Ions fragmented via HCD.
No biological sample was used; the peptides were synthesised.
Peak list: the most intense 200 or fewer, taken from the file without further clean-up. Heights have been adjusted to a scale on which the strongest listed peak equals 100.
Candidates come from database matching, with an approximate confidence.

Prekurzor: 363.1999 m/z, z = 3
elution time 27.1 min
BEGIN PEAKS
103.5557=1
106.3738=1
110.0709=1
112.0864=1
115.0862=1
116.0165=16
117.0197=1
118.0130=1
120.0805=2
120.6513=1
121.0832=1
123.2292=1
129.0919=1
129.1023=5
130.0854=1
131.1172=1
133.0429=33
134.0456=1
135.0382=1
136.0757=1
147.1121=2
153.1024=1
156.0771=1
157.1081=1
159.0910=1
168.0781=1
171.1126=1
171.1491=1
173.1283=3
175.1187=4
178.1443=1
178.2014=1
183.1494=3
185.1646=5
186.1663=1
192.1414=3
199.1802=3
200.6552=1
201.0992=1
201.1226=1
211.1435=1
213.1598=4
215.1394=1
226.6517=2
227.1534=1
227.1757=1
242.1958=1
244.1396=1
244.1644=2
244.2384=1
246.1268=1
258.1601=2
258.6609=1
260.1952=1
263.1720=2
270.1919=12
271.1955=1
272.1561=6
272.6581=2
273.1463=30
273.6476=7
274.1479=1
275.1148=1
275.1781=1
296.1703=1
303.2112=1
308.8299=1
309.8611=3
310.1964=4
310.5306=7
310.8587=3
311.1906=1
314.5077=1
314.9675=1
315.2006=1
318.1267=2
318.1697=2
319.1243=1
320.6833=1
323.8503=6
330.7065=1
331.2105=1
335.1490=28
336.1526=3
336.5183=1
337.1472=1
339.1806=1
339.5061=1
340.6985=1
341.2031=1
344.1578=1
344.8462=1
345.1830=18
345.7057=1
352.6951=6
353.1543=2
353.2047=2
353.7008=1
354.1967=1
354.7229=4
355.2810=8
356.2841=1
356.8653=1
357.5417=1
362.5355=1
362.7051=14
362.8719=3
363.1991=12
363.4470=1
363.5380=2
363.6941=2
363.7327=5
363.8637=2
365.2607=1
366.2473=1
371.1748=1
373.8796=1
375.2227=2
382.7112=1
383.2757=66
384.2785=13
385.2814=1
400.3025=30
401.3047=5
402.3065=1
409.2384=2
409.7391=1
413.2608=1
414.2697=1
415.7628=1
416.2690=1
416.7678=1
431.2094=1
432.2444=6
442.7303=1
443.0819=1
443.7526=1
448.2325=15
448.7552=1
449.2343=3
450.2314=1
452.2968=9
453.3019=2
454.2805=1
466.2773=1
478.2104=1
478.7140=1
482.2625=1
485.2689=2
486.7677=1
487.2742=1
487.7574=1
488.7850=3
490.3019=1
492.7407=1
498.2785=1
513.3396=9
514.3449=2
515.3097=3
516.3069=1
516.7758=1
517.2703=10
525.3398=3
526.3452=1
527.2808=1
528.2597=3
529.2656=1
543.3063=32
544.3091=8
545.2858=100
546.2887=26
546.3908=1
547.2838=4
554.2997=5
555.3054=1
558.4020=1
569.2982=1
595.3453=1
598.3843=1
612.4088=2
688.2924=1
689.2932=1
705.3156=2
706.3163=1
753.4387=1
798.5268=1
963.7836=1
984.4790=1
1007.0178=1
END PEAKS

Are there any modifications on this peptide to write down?
Yes, the peptide carries carbamidomethylation on C4 and carbamidomethylation on C7.

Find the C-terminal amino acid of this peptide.
It is arginine (R).

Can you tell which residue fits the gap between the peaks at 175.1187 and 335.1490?
The gap equals 160.0303 and corresponds to cysteine (C) with carbamidomethylation, which has a residue mass of 160.0306.

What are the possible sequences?
RLLC(+57.02)PLC(+57.02)R
Probability correct: 99%

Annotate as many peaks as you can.
175.1187 y1 +R, 335.1490 y2 +C(+57.02), 168.0781 y2^2+, 448.2325 y3 +L, 545.2858 y4 +P, 273.1463 y4^2+, 705.3156 y5 +C(+57.02), 270.1919 b2 +RL, 383.2757 b3 +L, 192.1414 b3^2+, 543.3063 b4 +C(+57.02), 272.1561 b4^2+, 320.6833 b5^2+ +P, 753.4387 b6 +L, 157.1081 y1-18, 431.2094 y3-17, 528.2597 y4-17, 688.2924 y5-17, 366.2473 b3-17, 242.1958 a2, 355.2810 a3, 515.3097 a4, 363.1991 precursor^3+, 183.1494 int PL-28, 199.1802 int LL-28, 211.1435 int PL, 227.1757 int LL, 371.1748 int LC(+57.02)P, 112.0864 Imm-R-17, 133.0429 Imm-C(cam), 134.0456 Imm-C(cam) M+1, 271.1955 b2 M+1, 272.6581 b4^2+ M+1, 273.6476 y4^2+ M+1, 274.1479 y4^2+ M+2, 336.1526 y2 M+1, 356.2841 a3 M+1, 384.2785 b3 M+1, 385.2814 b3 M+2, 449.2343 y3 M+1, 529.2656 y4-17 M+1, 544.3091 b4 M+1, 546.2887 y4 M+1, 689.2932 y5-17 M+1, 706.3163 y5 M+1

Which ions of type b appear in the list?
b2, b3, b4, b5 and b6.

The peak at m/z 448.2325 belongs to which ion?
m/z 448.2325 = y3; the last 3 residues (LCR), charge 1+.